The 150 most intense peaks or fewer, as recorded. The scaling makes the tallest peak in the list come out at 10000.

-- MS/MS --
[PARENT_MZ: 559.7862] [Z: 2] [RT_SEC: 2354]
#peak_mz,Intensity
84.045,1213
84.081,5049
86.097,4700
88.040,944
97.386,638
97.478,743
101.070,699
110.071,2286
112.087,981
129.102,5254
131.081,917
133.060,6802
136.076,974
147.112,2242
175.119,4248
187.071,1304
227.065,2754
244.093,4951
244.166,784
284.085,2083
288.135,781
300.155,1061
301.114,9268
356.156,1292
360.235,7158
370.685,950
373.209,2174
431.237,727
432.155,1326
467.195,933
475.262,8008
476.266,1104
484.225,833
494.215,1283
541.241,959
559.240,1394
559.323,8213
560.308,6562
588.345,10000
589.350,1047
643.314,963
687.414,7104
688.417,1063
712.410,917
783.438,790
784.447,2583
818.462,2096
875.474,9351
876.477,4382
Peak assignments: 588.35 [y5], 875.47 [y8], 301.11 [b3], 475.26 [y4], 360.24 [y3], 687.41 [y6], 84.08 [immonium K-NH3], 244.09 [b2], 86.10 [immonium L/I], 876.48 [y8 M+1], 175.12 [y1], 227.07 [b2-NH3], 818.46 [y7], 284.09 [b3-NH3], 432.16 [b4], 84.05 [immonium Q-NH3], 476.27 [y4 M+1], 688.42 [y6 M+1], 589.35 [y5 M+1], 112.09 [immonium R-NH3], 88.04 [a1], 288.14 [int. GMV], 101.07 [immonium Q]
Peptide candidates:
#1 DQGMVIN[+0.9840]GKR [99%]
Modifications: deamidation on N7 | Molecular formula: C45H79N15O16S | Mass error: +2.5 ppm | Matched intensity: 63% | Backbone bonds with an ion: 7 of 9 | Species: Saccharomyces cerevisiae | Precursor neutral mass: 1117.558 Da | Residues the ladder does not order: D1-Q2, G8-K9

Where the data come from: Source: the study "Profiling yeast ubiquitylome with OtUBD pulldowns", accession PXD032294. The origin of the sample is Saccharomyces cerevisiae. Yeast grown in YPD to mid-log phase and lysed by cryogrinding with NEM. Lysate was native or urea-denatured, then pulled down with OtUBD or control resin and eluted with glycine pH 2.5. Proteins were MMTS-alkylated, trypsin-digested and analysed by LC-MS/MS on a Q Exactive. Experimental condition: material: whole cell lysate, affinity pulldown eluate; medium: YPD; time: mid-exponential phase. Protein cleavage by trypsin. The data come from Q Exactive.